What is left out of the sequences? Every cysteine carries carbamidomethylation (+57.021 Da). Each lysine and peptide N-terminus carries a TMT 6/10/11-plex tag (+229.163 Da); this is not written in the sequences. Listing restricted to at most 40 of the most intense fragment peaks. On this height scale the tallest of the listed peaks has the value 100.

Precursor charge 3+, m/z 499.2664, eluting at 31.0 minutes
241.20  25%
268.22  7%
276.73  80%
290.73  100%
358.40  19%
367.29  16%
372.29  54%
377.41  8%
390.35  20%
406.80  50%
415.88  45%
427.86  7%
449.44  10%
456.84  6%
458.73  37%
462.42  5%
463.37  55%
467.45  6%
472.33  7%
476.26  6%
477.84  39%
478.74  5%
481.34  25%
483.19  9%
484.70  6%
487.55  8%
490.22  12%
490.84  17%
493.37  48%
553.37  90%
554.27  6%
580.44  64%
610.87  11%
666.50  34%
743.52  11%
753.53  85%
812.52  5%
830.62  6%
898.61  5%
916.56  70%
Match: HNVYSIYNTR
Probability correct: 0.99
Modifications: only the fixed ones
Formula: C64[13C]4H103N18[15N]O19
Monoisotopic mass: 1494.7782 Da
Precursor mass error: -0.6 ppm
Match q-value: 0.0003
Organism: Mus musculus
Order taken from the database: T9-R10
Assignments:
241.20  25% b(2) 2+
268.22  7% ?
276.73  80% ?
290.73  100% b(3) 2+
358.40  19% ?
367.29  16% b(1)
372.29  54% b(4) 2+ or y(3)-H2O
377.41  8% y(6) 2+
390.35  20% y(3)
406.80  50% b(5)-H2O 2+
415.88  45% b(5) 2+
427.86  7% ?
449.44  10% ?
456.84  6% ?
458.73  37% y(7) 2+
462.42  5% ?
463.37  55% b(2)-H2O or b(6)-H2O 2+
467.45  6% ?
472.33  7% b(6) 2+
476.26  6% ?
477.84  39% ?
478.74  5% ?
481.34  25% b(2)
483.19  9% ?
484.70  6% ?
487.55  8% ?
490.22  12% ?
490.84  17% ?
493.37  48% precursor-H2O 3+
553.37  90% y(4)
554.27  6% y(4) M+1
580.44  64% b(3)
610.87  11% b(8) 2+
666.50  34% y(5)
743.52  11% b(4)
753.53  85% y(6)
812.52  5% b(5)-H2O
830.62  6% b(5)
898.61  5% y(7)-H2O
916.56  70% y(7)

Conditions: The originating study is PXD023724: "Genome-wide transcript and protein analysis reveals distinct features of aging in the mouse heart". This sample is of Mus musculus origin. Sample conditions: strain: Diversity Outbred; material: heart; mixed in run: 10 mice of ages 6, 12 and 18 months, both sexes. Proteolytic enzyme: trypsin. How were the spectra acquired? On Orbitrap Fusion, using CID. Fragment m/z values are accurate only to about 0.5.